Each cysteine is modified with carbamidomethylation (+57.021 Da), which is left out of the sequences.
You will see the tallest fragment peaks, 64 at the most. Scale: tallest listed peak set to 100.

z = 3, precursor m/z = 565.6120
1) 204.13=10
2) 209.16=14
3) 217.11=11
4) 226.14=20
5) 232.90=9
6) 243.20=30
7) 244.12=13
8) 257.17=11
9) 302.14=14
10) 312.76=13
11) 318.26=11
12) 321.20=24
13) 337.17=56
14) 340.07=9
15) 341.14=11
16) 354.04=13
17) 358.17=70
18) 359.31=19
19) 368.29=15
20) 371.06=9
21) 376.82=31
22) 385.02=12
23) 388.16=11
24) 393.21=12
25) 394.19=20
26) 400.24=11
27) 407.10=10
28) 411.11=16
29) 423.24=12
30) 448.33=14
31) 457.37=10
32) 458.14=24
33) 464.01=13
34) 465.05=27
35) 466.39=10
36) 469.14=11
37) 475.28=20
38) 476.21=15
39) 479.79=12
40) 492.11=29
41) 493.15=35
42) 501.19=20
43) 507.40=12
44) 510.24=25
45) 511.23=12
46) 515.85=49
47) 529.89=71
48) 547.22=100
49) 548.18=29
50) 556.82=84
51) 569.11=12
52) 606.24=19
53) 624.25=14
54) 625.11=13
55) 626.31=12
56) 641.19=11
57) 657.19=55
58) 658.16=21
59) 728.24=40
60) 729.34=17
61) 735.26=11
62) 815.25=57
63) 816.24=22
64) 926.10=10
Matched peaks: {"226.14": "b2", "337.17": "b3-NH3", "341.14": "y3-NH3", "354.04": "b3", "358.17": "y3", "359.31": "y3 13C", "376.82": "b7^2+", "393.21": "b4-H2O", "411.11": "b4", "469.14": "y4-NH3", "492.11": "b5-H2O", "493.15": "b5-NH3", "510.24": "b5", "606.24": "b6-H2O", "624.25": "b6", "657.19": "y6", "658.16": "y6 13C", "728.24": "y7", "729.34": "y7 13C", "735.26": "y14^2+ or b7-NH3", "815.25": "y8", "816.24": "y8 13C"}
Candidate peptides:
#1 QPQGVNQQSAGNQPNK: 99%
Molecular formula: C68H111N25O26; Error: +0.6 ppm; Explained intensity: 42%; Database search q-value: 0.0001; Precursor neutral mass: 1693.814 Da

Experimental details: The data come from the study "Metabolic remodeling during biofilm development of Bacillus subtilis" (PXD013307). Organism(s): Bacillus subtilis subsp. subtilis NCIB 3610 = ATCC 6051 = DSM 10. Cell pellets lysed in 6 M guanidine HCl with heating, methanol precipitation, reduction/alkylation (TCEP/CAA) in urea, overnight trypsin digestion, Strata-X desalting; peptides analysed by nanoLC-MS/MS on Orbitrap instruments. Conditions of this sample: strain: NCIB 3610; material: pellicle biofilm cells; time: 32 h. The proteins were cleaved with trypsin. Method used for fragmentation: HCD. MS2 resolution: low (0.5 m/z tolerance).